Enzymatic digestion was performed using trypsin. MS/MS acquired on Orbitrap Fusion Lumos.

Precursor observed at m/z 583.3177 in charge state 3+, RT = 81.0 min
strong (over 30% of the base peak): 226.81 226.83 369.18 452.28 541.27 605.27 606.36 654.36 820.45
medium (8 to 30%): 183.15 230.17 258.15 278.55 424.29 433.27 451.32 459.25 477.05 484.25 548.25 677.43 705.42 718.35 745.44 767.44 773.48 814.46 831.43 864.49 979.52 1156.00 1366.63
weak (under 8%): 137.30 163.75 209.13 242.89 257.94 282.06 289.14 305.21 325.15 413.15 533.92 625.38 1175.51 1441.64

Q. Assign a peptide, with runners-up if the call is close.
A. (+304.21)-FPGVDPLLGPEM(+15.99)R
Chance of being right: 99%

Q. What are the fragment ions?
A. 258.15: y2-CH4SO; 305.21: intact tag; 369.18: int PGVD; 424.29: a1; 452.28: b1; 484.25: y4-CH4SO; 541.27: y5-CH4SO; 548.25: y4; 605.27: y5; 606.36: b3; 654.36: y6-CH4SO; 677.43: a4; 705.42: b4; 718.35: y6; 767.44: y7-CH4SO; 820.45: b5; 831.43: y7; 864.49: y8-CH4SO; 979.52: y9-CH4SO